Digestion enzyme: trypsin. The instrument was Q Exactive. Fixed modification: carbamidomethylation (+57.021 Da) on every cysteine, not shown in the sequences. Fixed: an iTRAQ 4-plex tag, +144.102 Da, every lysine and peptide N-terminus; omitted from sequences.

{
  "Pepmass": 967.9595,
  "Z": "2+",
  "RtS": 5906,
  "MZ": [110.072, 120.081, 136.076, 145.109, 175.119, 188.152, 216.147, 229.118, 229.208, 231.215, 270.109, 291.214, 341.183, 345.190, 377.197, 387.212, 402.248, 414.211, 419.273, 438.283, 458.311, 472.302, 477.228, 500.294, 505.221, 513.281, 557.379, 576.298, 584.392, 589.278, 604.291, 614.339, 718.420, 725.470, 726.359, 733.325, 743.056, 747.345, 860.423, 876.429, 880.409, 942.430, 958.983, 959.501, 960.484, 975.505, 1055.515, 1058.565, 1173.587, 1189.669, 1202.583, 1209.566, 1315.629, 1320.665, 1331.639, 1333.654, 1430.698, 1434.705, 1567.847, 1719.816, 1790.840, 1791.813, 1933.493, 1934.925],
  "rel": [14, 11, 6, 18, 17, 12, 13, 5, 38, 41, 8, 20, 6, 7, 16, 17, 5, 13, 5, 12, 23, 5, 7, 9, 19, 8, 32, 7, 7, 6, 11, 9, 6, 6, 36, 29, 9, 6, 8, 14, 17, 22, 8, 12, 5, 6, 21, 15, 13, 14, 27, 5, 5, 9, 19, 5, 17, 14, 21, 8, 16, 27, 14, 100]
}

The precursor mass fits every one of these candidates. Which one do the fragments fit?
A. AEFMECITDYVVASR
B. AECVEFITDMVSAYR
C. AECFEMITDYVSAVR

Which one? B, AECVEFITDMVSAYR.

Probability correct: 99%
Peak assignments:
1934.925: precursor
726.359: y6
733.325: b5
1202.583: y10
942.430: y8
1055.515: y9
1331.639: y11
505.221: b3
145.109: cleaved tag
1430.698: y12
175.119: y1
880.409: b6
216.147: b1
188.152: a1
604.291: b4
120.081: imm. F
477.228: a3
345.190: b2
576.298: a4
136.076: imm. Y
1209.566: b9
Likely co-fragmented peptide: AGNLNFDVVIASPDAMR/2 at m/z 967.50, with y3 377.197, b3 387.212, b4 500.294, y5 589.278, b5 614.339, y7 747.345, b7 876.429, y9 959.501, b8 975.505, y10 1058.565, y11 1173.587, y12 1320.665, y13 1434.705